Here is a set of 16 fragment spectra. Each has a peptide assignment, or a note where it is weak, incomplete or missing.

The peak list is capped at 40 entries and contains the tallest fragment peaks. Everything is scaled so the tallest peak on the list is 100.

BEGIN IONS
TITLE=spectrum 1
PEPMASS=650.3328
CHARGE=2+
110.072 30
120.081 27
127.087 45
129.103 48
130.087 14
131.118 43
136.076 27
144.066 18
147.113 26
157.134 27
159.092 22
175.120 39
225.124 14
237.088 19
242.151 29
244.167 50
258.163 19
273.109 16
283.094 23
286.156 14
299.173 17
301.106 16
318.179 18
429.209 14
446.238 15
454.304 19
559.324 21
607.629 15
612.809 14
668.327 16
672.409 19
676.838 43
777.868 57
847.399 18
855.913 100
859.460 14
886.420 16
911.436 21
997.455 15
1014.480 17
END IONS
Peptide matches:
1. (ac)-EEAQQLLQNGK	80%
2. other	20%
Neutral mass: 1298.651 Da
Marked peaks: 147.113 (y1), 318.179 (y3), 446.238 (y4), 559.324 (y5), 672.409 (y6), 301.106 (b2), 129.103 (y1-H2O), 130.087 (y1-NH3), 429.209 (y4-NH3), 283.094 (b2-H2O), 144.066 (a1), 273.109 (a2)

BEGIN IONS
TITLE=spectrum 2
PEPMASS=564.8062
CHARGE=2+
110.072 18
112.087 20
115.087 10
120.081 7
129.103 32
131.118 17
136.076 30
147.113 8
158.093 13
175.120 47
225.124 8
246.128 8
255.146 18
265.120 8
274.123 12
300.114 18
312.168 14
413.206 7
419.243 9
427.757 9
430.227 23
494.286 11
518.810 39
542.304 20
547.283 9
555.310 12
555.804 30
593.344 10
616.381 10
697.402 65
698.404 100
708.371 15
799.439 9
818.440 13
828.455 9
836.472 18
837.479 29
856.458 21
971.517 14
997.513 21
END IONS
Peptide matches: none found
Neutral mass: 1127.598 Da

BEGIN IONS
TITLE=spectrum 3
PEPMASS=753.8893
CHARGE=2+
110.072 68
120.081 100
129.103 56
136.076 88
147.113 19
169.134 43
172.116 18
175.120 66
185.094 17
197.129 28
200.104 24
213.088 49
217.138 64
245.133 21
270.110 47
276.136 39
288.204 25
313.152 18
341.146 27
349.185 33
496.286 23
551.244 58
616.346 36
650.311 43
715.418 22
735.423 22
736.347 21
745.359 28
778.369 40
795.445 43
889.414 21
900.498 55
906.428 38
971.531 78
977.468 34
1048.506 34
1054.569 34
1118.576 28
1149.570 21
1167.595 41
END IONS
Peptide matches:
1. GAFLM(ox)AGQVAEQLR	99%
Molecular formula: C65H107N19O20S
Neutral mass: 1505.764 Da
Marked peaks: 175.120 (y1), 288.204 (y2), 616.346 (y5), 715.418 (y6), 900.498 (y8), 971.531 (y9), 1118.576 (y10), 276.136 (b3), 1054.569 (y10-CH4SO), 120.081 (imm F)

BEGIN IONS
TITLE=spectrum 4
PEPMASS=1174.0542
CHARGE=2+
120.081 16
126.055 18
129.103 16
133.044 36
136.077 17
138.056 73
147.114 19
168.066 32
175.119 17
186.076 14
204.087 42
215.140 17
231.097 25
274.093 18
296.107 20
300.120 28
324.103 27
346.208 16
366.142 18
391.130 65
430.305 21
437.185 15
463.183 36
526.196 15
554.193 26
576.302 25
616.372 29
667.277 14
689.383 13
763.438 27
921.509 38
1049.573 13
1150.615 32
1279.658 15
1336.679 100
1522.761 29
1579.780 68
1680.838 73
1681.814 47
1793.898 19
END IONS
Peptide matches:
1. TEC(cam)YITGWGETQGTFGT(fo)GLLK	90%
Molecular formula: C104H155N25O35S
Neutral mass: 2346.094 Da
Marked peaks: 147.114 (y1), 430.305 (y4), 616.372 (y6), 763.438 (y7), 921.509 (y9), 1049.573 (y10), 1150.615 (y11), 1279.658 (y12), 1336.679 (y13), 1522.761 (y14), 1579.780 (y15), 1680.838 (y16), 1793.898 (y17), 231.097 (b2), 391.130 (b3), 554.193 (b4), 667.277 (b5), 129.103 (y1-H2O), 526.196 (a4), 215.140 (internal-IT), 296.107 (internal-C(cam)Y-CO), 324.103 (internal-C(cam)Y), 437.185 (internal-C(cam)YI), 120.081 (imm F), 133.044 (imm C(cam)), 136.077 (imm Y)

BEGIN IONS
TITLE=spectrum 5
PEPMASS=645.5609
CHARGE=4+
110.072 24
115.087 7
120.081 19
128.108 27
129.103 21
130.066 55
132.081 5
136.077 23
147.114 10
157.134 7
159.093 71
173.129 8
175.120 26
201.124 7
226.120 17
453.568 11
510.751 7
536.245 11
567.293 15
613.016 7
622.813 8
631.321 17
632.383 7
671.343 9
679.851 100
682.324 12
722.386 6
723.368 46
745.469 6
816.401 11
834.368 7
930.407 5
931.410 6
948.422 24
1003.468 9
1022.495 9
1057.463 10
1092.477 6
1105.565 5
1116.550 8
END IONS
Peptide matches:
1. (ac)-LNEHPSNNWSPQLSYFEYRR	35%
2. other	65%
Neutral mass: 2578.214 Da
Marked peaks: 175.120 (y1), 510.751 (y7^2+), 567.293 (y8^2+), 631.321 (y9^2+), 679.851 (y10^2+), 453.568 (y10^3+), 723.368 (y11^2+), 816.401 (y12^2+), 1022.495 (y16^2+), 536.245 (b4), 834.368 (b7), 948.422 (b8), 1003.468 (y7-NH3), 1116.550 (y8-NH3), 622.813 (y9-NH3^2+), 671.343 (y10-NH3^2+), 930.407 (b8-H2O), 128.108 (a1), 173.129 (internal-LS-CO), 201.124 (internal-LS), 226.120 (internal-PQ), 110.072 (imm H), 120.081 (imm F), 136.077 (imm Y), 159.093 (imm W), 931.410 (b8-H2O iso1)

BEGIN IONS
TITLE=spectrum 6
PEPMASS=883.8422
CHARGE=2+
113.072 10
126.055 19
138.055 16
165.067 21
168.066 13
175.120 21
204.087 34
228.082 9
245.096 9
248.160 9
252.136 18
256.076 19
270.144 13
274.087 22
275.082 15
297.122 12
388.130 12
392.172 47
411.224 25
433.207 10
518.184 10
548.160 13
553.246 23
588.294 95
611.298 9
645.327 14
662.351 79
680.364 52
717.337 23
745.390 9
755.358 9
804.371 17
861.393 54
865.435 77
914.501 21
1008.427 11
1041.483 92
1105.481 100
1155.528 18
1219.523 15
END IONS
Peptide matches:
1. (ac)-AC(cam)NC(cam)NPM(ox)GSEPVGC(cam)R	85%
2. other	15%
Molecular formula: C66H107N23O26S4
Neutral mass: 1765.670 Da
Marked peaks: 175.120 (y1), 392.172 (y3), 588.294 (y5), 717.337 (y6), 804.371 (y7), 861.393 (y8), 1008.427 (y9), 1105.481 (y10), 553.246 (y10^2+), 1219.523 (y11), 274.087 (b2), 388.130 (b3), 548.160 (b4), 1041.483 (y10-CH4SO), 1155.528 (y11-CH4SO), 256.076 (b2-H2O), 245.096 (internal-PM(ox)), 275.082 (internal-C(cam)N)

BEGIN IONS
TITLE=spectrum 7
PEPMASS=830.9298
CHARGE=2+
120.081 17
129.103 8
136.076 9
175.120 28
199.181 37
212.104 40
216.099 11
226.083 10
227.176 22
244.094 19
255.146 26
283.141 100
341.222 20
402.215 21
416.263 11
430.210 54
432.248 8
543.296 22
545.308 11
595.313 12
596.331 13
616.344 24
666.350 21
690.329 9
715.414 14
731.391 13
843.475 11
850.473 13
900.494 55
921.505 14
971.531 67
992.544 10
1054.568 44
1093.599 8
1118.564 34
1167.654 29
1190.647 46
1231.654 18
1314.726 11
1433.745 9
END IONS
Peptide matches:
1. (+26)-AGGAFLM(ox)AGQVAEQLR	90%
Neutral mass: 1659.845 Da
Marked peaks: 175.120 (y1), 416.263 (y3), 545.308 (y4), 616.344 (y5), 715.414 (y6), 843.475 (y7), 900.494 (y8), 971.531 (y9), 1118.564 (y10), 1231.654 (y11), 212.104 (b3), 283.141 (b4), 430.210 (b5), 543.296 (b6), 690.329 (b7), 1054.568 (y10-CH4SO), 1167.654 (y11-CH4SO), 1314.726 (y12-CH4SO), 255.146 (a4), 402.215 (a5), 120.081 (imm F)

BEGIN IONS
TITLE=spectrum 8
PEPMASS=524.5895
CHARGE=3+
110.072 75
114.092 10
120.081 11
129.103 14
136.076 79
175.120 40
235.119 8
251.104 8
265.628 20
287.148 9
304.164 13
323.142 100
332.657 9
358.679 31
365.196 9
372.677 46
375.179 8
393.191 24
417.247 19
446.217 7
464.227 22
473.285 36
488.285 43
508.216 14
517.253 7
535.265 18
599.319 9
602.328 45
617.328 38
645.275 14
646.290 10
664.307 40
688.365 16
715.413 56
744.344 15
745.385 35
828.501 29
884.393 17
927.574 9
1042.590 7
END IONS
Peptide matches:
1. (ac)-VGGHAAEYGAEALER	80%
2. other	20%
Neutral mass: 1570.747 Da
Marked peaks: 175.120 (y1), 304.164 (y2), 417.247 (y3), 488.285 (y4), 617.328 (y5), 688.365 (y6), 745.385 (y7), 393.191 (b4), 464.227 (b5), 535.265 (b6), 664.307 (b7), 332.657 (b7^2+), 884.393 (b9), 599.319 (y5-H2O), 375.179 (b4-H2O), 446.217 (b5-H2O), 517.253 (b6-H2O), 114.092 (a1), 365.196 (a4), 110.072 (imm H), 136.076 (imm Y)

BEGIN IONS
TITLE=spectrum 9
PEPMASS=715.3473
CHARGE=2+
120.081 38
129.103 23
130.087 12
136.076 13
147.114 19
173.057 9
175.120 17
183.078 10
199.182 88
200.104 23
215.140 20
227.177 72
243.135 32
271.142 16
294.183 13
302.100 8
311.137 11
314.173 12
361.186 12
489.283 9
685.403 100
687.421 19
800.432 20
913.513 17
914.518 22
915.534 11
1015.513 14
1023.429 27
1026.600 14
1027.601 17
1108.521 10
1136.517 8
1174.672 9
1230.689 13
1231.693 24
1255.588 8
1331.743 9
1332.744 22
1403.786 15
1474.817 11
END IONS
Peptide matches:
1. GDELADSALEIFK + a sodium ion in place of a proton (+21.982 Da) (site open)	90%
Neutral mass: 1428.680 Da
Marked peaks: 147.114 (y1), 294.183 (y2), 1015.513 (y9), 173.057 (b2), 302.100 (b3), 1023.429 (b10), 1136.517 (b11), 129.103 (y1-H2O), 130.087 (y1-NH3), 1108.521 (a11), 120.081 (imm F)

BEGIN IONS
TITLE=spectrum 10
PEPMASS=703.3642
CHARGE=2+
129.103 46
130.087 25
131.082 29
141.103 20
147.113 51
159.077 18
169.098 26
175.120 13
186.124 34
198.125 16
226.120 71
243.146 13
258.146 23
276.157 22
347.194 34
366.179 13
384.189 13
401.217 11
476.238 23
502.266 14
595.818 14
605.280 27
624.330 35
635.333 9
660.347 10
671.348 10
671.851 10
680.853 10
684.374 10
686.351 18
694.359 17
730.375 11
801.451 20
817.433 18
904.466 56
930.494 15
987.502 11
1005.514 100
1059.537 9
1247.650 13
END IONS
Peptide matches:
1. SAGK(cam)TSLVEEAEK	90%
Molecular formula: C58H100N16O24
Neutral mass: 1404.714 Da
Marked peaks: 147.113 (y1), 276.157 (y2), 347.194 (y3), 476.238 (y4), 605.280 (y5), 817.433 (y7), 904.466 (y8), 1005.514 (y9), 595.818 (y10^2+), 1247.650 (y11), 624.330 (y11^2+), 159.077 (b2), 401.217 (b4), 502.266 (b5), 801.451 (b8), 930.494 (b9), 1059.537 (b10), 129.103 (y1-H2O), 130.087 (y1-NH3), 258.146 (y2-H2O), 987.502 (y9-H2O), 384.189 (b4-NH3), 684.374 (b7-H2O), 131.082 (a2), 694.359 (precursor-H2O^2+), 243.146 (internal-GK(cam))

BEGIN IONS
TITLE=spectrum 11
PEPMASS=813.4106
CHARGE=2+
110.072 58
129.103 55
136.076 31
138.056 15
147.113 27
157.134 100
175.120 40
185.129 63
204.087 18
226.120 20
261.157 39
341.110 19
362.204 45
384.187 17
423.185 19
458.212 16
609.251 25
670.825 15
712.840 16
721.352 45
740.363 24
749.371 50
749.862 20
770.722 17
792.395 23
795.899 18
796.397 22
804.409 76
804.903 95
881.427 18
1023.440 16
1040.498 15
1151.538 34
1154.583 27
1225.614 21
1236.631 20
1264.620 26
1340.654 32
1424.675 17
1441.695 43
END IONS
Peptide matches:
1. ALTDADNSVNKLTNK + a sodium ion in place of a proton (+21.982 Da) (site open)	90%
Neutral mass: 1624.807 Da
Marked peaks: 147.113 (y1), 261.157 (y2), 362.204 (y3), 1154.583 (y10), 1225.614 (y11), 1340.654 (y12), 670.825 (y12^2+), 1441.695 (y13), 721.352 (y13^2+), 185.129 (b2), 609.251 (b6), 1023.440 (b10), 1151.538 (b11), 1264.620 (b12), 740.363 (b14^2+), 129.103 (y1-H2O), 1424.675 (y13-NH3), 712.840 (y13-NH3^2+), 157.134 (a2), 1236.631 (a12), 804.409 (precursor-H2O^2+), 804.903 (precursor-NH3^2+)

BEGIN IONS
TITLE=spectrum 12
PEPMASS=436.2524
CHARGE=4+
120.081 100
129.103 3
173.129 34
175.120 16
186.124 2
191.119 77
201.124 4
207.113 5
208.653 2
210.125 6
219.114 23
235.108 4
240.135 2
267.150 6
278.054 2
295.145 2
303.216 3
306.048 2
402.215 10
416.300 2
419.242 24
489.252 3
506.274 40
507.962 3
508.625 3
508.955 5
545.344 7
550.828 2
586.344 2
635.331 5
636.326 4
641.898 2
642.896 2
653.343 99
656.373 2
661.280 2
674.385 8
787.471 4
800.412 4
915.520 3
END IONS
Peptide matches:
1. SLQELAK(cam)QLEEIKR	75%
2. other	25%
Neutral mass: 1740.980 Da
Marked peaks: 175.120 (y1), 303.216 (y2), 416.300 (y3), 208.653 (y3^2+), 545.344 (y4), 674.385 (y5), 787.471 (y6), 550.828 (y8^2+), 586.344 (y9^2+), 201.124 (b2), 656.373 (y5-H2O), 173.129 (a2)

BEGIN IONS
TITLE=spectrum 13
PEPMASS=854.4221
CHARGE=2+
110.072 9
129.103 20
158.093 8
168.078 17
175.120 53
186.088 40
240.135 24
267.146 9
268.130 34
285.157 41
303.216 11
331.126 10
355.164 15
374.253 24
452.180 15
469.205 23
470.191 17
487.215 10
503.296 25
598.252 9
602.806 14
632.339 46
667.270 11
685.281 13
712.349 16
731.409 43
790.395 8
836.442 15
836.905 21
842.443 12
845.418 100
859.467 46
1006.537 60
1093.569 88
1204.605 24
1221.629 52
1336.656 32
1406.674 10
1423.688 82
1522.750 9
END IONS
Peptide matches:
1. QGVSDQSFQVEEAKR	99%
Molecular formula: C71H114N22O27
Neutral mass: 1706.830 Da
Marked peaks: 175.120 (y1), 303.216 (y2), 374.253 (y3), 503.296 (y4), 632.339 (y5), 731.409 (y6), 859.467 (y7), 1006.537 (y8), 1093.569 (y9), 1221.629 (y10), 1336.656 (y11), 1423.688 (y12), 712.349 (y12^2+), 1522.750 (y13), 790.395 (y14^2+), 186.088 (b2), 285.157 (b3), 487.215 (b5), 842.443 (y7-NH3), 1204.605 (y10-NH3), 602.806 (y10-NH3^2+), 1406.674 (y12-NH3), 168.078 (b2-H2O), 267.146 (b3-H2O), 268.130 (b3-NH3), 355.164 (b4-NH3), 469.205 (b5-H2O), 470.191 (b5-NH3), 598.252 (b6-NH3), 685.281 (b7-NH3), 158.093 (a2), 845.418 (precursor-H2O^2+), 331.126 (internal-SDQ)

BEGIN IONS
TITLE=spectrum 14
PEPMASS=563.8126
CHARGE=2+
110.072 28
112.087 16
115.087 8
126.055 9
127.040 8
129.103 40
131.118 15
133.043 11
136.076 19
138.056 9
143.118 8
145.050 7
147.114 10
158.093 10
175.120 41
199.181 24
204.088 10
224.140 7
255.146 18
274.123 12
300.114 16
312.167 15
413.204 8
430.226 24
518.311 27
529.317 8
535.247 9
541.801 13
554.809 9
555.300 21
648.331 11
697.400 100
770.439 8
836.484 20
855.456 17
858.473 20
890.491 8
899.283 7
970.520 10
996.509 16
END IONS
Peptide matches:
1. LC(cam)RPGLTGPR	75%
2. other	25%
Neutral mass: 1125.611 Da
Marked peaks: 175.120 (y1), 697.400 (y7), 274.123 (b2), 430.226 (b3), 855.456 (b8), 158.093 (y1-NH3), 255.146 (y2-NH3), 312.167 (y3-NH3), 836.484 (y8-NH3), 996.509 (y9-NH3), 413.204 (b3-NH3), 554.809 (precursor-H2O^2+), 555.300 (precursor-NH3^2+), 112.087 (imm R-NH3), 133.043 (imm C(cam))

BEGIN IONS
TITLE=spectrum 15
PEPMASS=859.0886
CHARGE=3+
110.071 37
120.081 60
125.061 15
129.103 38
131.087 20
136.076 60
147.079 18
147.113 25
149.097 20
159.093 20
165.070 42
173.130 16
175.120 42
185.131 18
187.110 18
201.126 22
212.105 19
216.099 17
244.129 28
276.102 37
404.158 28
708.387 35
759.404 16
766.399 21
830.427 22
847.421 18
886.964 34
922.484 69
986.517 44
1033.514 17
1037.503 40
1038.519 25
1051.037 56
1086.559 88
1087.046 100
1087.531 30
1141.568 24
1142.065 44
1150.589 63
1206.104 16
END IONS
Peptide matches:
1. M(ox)QQAEQALQ(deam)DILRDAQISEGASR	75%
2. other	25%
Neutral mass: 2574.244 Da
Marked peaks: 175.120 (y1), 847.421 (y8), 1033.514 (y10), 708.387 (y13^2+), 830.427 (y15^2+), 886.964 (y16^2+), 922.484 (y17^2+), 986.517 (y18^2+), 1051.037 (y19^2+), 1086.559 (y20^2+), 1150.589 (y21^2+), 276.102 (b2), 404.158 (b3), 1141.568 (y21-H2O^2+), 1142.065 (y21-NH3^2+), 1206.104 (y22-NH3^2+), 212.105 (b2-CH4SO), 173.130 (internal-IS-CO), 185.131 (internal-AL), 201.126 (internal-IS), 216.099 (internal-GAS)

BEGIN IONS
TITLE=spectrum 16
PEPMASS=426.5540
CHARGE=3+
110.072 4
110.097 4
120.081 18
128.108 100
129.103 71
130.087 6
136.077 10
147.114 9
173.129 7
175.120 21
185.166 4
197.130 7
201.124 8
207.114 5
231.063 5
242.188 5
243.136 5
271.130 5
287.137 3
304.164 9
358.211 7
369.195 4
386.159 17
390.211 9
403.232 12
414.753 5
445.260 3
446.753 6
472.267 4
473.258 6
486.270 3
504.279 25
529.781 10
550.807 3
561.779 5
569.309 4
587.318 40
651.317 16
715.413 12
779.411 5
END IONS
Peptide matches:
1. (ac)-LDDLKM(ox)TVER	90%
Molecular formula: C53H92N14O20S
Neutral mass: 1276.640 Da
Marked peaks: 175.120 (y1), 304.164 (y2), 403.232 (y3), 504.279 (y4), 651.317 (y5), 779.411 (y6), 390.211 (y6^2+), 446.753 (y7^2+), 561.779 (y9^2+), 271.130 (b2), 386.159 (b3), 287.137 (y2-NH3), 486.270 (y4-H2O), 587.318 (y5-CH4SO), 715.413 (y6-CH4SO), 358.211 (y6-CH4SO^2+), 414.753 (y7-CH4SO^2+), 529.781 (y9-CH4SO^2+), 128.108 (a1), 243.136 (a2), 173.129 (internal-TV-CO), 201.124 (internal-TV), 231.063 (internal-DD), 242.188 (internal-LK)

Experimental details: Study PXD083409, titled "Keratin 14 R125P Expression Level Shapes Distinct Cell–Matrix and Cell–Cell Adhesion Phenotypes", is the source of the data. organism=Homo sapiens. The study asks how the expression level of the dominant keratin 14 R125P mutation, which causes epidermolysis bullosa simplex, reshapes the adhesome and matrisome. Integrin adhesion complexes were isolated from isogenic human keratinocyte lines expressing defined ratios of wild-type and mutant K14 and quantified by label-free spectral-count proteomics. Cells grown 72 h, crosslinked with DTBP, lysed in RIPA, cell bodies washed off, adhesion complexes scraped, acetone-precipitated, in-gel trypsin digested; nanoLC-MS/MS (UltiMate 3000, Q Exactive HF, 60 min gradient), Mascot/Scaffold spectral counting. Digested with trypsin. Source instrument: Q Exactive HF.